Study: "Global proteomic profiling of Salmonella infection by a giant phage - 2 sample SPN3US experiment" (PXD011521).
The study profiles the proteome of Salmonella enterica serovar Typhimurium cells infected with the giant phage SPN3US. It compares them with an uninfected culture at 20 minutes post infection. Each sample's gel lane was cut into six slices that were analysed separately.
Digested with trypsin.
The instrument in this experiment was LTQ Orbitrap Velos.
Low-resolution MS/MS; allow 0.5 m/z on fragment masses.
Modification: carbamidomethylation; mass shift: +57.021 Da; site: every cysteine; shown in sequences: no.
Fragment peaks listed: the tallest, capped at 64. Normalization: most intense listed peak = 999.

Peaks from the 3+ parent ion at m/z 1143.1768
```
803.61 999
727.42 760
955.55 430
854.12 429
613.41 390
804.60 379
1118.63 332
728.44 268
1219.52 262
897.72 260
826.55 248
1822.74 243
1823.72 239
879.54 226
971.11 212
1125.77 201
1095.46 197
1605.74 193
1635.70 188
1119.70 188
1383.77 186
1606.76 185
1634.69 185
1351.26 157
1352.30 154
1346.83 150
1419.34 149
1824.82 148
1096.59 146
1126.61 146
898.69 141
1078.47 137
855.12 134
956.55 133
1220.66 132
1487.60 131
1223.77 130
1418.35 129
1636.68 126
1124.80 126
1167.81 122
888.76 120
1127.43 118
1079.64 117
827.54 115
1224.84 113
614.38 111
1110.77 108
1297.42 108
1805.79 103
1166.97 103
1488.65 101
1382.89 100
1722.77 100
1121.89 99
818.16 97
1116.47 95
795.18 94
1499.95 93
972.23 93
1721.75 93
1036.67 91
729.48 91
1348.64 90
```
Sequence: NDLSYAGNFLNM[Oxidation]MFSTPCETYEVNPVLER
Confidence: fair
Close rivals: NDLSYAGNFLNMM[Oxidation]FSTPCETYEVNPVLER [speculative]
Annotated peaks for the first candidate: 613.41 y5, 614.38 y5 iso1, 727.42 y6, 728.44 y6 iso1, 803.61 y13²⁺, 818.16 b14²⁺, 826.55 y7, 827.54 y7 iso1, 854.12 y14²⁺, 897.72 y15²⁺, 955.55 y8, 956.55 y8 iso1, 971.11 y16²⁺, 1036.67 y17²⁺, 1078.47 b10-NH3, 1079.64 b10-NH3 iso1, 1095.46 b10, 1096.59 b10 iso1, 1118.63 y9, 1119.70 y9 iso1, 1166.97 y19²⁺, 1219.52 y10, 1220.66 y10 iso1, 1223.77 y20²⁺, 1297.42 y21²⁺, 1348.64 y11, 1351.26 b23²⁺, 1382.89 y23²⁺, 1418.35 y24²⁺, 1487.60 b13, 1488.65 b13 iso1, 1499.95 y25²⁺, 1605.74 y13, 1606.76 y13 iso1, 1634.69 b14, 1635.70 b14 iso1, 1721.75 b15, 1722.77 b15 iso1, 1822.74 b16, 1823.72 b16 iso1